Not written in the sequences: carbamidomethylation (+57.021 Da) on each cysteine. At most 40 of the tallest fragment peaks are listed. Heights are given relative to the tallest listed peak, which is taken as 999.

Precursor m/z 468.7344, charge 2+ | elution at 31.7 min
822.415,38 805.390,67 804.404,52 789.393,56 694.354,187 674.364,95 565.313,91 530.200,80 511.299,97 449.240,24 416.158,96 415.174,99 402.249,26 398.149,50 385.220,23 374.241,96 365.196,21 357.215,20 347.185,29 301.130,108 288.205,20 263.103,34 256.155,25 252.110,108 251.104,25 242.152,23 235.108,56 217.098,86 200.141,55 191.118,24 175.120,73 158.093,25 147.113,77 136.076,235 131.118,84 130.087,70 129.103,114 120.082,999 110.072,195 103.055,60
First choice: FDYHNLK
Estimated confidence: secure
PTMs: none
Molecular formula: C44H61N11O12
Cleavages seen: 5 of 6
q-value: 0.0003
Order taken from the database: N5-L6
Explained peaks:
y1 147.113
y3 374.241
y4 511.299
y4++ 256.155
y5 674.364
y6 789.393
b2 263.103
y1-H2O 129.103
y1-NH3 130.087
y3-NH3 357.215
a2 235.108
int(HN) 252.110
int(YH) 301.130
int(HNL) 365.196
int(YHN) 415.174
int(DYH) 416.158
int(DYHN) 530.200
immonium H 110.072
immonium F 120.082
immonium Y 136.076
Likely co-fragmented peptide: LQEYNLR, 2+, precursor 468.25. Ions: y1 175.120, b2 242.152, y2 288.205, y3 402.249, y4 565.313, y5 694.354, y6 822.415

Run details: The sample: material: cell pellet. Proteolysis was carried out with trypsin. The spectra were recorded on Q Exactive.